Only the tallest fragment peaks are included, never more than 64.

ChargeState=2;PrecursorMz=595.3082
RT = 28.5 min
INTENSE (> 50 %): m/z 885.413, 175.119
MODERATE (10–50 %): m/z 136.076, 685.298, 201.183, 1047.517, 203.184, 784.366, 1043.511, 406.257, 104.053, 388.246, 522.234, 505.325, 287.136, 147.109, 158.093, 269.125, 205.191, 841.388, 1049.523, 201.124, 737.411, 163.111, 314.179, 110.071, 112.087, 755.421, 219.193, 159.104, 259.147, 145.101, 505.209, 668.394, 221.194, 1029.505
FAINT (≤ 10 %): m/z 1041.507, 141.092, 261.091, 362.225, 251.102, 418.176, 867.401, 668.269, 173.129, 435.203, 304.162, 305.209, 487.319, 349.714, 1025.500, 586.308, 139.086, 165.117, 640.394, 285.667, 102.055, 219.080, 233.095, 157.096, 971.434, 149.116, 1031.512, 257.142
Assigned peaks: y1 at 175.12; y2 at 304.16; y3 at 435.20; y4 at 522.23; y5 at 685.30; y6 at 784.37; b1 at 406.26; b2 at 505.33; b3 at 668.39; b4 at 755.42; y1-NH3 at 158.09; y2-NH3 at 287.14; y3-NH3 at 418.18; y4-NH3 at 505.21; y5-NH3 at 668.27; b2-H2O at 487.32; b4-H2O at 737.41; a3 at 640.39; parent-H2O++ at 586.31; int SM at 219.08; int ME-CO at 233.10; int YS at 251.10; int ME at 261.09; imm(E) at 102.06; imm(M) at 104.05; imm(R-NH3) at 112.09; imm(Y) at 136.08
Leading candidate: [+304.2054]-TVYSMER
How sure: confident, 99%
Other contenders: none close
Chemical formula: C44[13C]7H84N13[15N]O16S
Monoisotopic mass: 1188.6116 Da
Mass error: -8.2 ppm
Matched intensity: 46%
Backbone bonds with an ion: 6 of 6
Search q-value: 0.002
Precursor neutral mass: 1188.602 Da
Order not fixed by the main ion series: none

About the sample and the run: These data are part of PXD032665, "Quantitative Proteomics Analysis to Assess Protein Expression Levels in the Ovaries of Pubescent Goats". Species of origin: Capra hircus. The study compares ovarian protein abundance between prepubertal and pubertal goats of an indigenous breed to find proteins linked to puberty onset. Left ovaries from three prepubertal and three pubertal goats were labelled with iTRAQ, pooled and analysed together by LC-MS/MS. Sample details: strain: Anhui white goat; material: ovary; itraq mix: prepubertal and pubertal ovaries. The proteins underwent trypsin digestion. For these measurements the instrument was Q Exactive HF.